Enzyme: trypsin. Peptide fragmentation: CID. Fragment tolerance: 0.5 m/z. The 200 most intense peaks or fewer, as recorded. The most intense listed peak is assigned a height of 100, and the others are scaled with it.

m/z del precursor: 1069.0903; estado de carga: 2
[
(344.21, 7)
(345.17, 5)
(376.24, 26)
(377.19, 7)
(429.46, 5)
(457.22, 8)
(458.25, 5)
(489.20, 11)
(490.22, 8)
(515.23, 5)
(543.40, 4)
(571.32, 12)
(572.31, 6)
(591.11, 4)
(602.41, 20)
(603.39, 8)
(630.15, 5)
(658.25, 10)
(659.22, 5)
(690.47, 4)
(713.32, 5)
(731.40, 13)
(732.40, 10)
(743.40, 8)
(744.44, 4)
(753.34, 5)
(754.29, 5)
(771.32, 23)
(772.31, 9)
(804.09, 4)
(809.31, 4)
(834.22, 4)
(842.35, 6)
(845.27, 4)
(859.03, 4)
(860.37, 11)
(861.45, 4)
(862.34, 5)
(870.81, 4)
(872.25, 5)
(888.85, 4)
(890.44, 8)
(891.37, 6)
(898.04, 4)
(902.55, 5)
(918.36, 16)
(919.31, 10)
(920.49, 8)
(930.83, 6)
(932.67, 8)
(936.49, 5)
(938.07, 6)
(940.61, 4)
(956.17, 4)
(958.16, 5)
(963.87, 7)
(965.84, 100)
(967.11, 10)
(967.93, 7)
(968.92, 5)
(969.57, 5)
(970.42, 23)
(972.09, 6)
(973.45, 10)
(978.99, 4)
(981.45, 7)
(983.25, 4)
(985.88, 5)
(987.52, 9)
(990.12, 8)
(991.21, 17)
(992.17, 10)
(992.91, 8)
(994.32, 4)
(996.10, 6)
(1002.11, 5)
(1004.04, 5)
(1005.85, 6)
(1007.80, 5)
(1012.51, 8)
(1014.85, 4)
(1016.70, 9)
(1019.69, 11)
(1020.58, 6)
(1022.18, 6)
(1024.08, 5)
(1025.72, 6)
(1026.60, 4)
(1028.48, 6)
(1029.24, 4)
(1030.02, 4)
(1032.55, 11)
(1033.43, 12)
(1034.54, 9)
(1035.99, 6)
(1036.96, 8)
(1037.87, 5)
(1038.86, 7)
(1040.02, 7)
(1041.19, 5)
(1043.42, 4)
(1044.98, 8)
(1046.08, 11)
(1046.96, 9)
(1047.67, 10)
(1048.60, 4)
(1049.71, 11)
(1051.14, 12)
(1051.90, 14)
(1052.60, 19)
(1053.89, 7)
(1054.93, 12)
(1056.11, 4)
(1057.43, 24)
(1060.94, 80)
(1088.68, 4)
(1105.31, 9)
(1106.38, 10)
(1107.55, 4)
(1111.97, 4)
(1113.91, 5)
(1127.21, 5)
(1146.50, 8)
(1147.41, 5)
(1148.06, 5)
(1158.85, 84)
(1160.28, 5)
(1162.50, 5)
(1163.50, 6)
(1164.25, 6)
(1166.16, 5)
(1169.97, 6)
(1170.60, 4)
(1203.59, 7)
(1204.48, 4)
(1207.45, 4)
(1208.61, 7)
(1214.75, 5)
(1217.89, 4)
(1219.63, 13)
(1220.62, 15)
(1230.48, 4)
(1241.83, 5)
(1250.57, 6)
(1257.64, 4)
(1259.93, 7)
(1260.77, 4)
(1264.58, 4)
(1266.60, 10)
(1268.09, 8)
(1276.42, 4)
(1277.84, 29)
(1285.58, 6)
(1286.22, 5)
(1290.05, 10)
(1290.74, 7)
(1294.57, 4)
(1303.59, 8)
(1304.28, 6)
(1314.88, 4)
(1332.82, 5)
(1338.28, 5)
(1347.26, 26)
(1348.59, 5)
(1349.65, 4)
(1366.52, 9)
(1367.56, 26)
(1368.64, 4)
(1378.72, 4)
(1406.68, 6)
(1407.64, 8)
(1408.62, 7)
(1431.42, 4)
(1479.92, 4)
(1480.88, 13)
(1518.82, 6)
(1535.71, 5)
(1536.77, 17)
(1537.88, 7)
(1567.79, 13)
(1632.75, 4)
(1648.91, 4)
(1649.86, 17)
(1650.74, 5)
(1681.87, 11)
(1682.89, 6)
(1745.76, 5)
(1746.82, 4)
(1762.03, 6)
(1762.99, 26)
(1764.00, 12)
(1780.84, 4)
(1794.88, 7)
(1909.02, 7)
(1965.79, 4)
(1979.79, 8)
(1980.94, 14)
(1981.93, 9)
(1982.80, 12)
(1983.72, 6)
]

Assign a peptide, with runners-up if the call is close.
(+229.16)-NLNSLFNNMEELIK(+229.16) - very strong

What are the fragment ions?
344.21 (b1), 376.24 (y1), 377.19 (y1+i), 457.22 (b2), 489.20 (y2), 571.32 (b3), 602.41 (y3), 603.39 (y3+i), 658.25 (b4), 659.22 (b4+i), 731.40 (y4), 743.40 (a5), 753.34 (b5-H2O), 754.29 (b5-NH3), 771.32 (b5), 772.31 (b5+i), 860.37 (y5), 861.45 (y5+i), 890.44 (a6), 918.36 (b6), 919.31 (b6+i), 973.45 (y6-H2O), 1032.55 (b7), 1060.94 (parent-NH3^2), 1146.50 (b8), 1147.41 (b8+i), 1219.63 (y8), 1366.52 (y9), 1406.68 (b10), 1535.71 (b11), 1648.91 (b12)

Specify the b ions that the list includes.
b1, b2, b3, b4, b5, b6, b7, b8, b10, b11 and b12.

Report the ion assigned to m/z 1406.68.
Ion b10 is the peak at m/z 1406.68: the first 10 residues (NLNSLFNNME), charge 1+.

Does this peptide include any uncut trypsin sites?
No, none.

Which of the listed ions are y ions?
y1, y2, y3, y4, y5, y8 and y9.